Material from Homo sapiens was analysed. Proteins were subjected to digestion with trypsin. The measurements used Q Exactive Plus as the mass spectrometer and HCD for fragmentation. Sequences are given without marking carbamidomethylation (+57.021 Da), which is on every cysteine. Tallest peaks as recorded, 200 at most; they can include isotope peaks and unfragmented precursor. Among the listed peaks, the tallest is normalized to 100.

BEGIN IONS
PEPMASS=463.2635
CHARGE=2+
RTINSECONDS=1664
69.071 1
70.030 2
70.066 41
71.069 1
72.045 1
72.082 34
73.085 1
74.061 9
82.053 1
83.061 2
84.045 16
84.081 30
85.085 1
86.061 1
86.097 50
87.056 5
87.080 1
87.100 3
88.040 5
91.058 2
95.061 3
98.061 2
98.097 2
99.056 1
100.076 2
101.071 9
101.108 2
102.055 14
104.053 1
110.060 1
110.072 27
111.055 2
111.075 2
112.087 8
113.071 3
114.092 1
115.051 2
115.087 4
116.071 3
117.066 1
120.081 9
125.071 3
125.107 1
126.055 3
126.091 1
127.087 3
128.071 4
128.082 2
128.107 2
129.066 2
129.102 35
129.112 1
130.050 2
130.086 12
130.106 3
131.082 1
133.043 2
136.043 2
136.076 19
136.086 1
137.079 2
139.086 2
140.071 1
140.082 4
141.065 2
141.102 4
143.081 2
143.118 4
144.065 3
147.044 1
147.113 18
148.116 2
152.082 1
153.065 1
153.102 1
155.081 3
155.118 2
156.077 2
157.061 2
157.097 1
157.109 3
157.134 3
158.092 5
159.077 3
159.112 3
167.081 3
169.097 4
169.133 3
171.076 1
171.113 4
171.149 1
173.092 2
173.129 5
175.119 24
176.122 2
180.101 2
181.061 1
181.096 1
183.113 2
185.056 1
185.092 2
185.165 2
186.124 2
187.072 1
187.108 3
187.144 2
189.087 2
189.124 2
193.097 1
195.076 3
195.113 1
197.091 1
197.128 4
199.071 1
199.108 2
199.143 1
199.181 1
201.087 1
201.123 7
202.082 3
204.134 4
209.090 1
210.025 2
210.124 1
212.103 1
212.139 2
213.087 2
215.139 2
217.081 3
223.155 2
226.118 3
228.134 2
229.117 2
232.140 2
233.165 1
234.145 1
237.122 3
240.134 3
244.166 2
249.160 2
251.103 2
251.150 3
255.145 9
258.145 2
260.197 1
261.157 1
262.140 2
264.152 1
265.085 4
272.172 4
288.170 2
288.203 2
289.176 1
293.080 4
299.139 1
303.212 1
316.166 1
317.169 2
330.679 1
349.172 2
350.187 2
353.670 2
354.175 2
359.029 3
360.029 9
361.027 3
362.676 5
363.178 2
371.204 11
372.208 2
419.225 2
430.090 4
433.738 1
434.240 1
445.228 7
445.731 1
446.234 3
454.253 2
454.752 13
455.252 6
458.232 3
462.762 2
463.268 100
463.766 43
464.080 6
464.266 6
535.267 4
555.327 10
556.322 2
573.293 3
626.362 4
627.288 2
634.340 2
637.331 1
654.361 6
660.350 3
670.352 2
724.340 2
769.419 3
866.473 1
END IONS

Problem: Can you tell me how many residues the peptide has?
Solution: It has 8 residues.

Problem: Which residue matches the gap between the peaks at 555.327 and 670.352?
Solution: For a gap of 115.025, the match is aspartate (D), with residue mass 115.027.

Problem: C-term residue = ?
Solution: Arginine (R).

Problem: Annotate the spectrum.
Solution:
- 70.066: imm(P)
- 71.069: imm(P) 13C
- 72.082: imm(V)
- 73.085: imm(V) 13C
- 88.040: imm(D)
- 112.087: imm(R-NH3)
- 129.112: imm(R)
- 157.109: y1-H2O
- 158.092: y1-NH3
- 175.119: y1
- 176.122: y1 13C
- 255.145: y2-NH3
- 272.172: y2
- 354.175: b3-NH3
- 371.204: b3
- 372.208: b3 13C
- 454.253: precursor-H2O^2
- 454.752: precursor-NH3^2
- 455.252: precursor-NH3^2 13C
- 458.232: b4
- 463.268: precursor^2
- 463.766: precursor^2 13C
- 464.266: precursor^2 13C2
- 555.327: y5
- 626.362: a6
- 637.331: b6-NH3
- 654.361: b6
- 670.352: y6
- 769.419: y7

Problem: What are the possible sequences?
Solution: RVDSPVPR
Chance of being right: 0.99

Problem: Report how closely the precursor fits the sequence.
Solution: Calculated m/z 463.2643 implies an error of -1.8 ppm.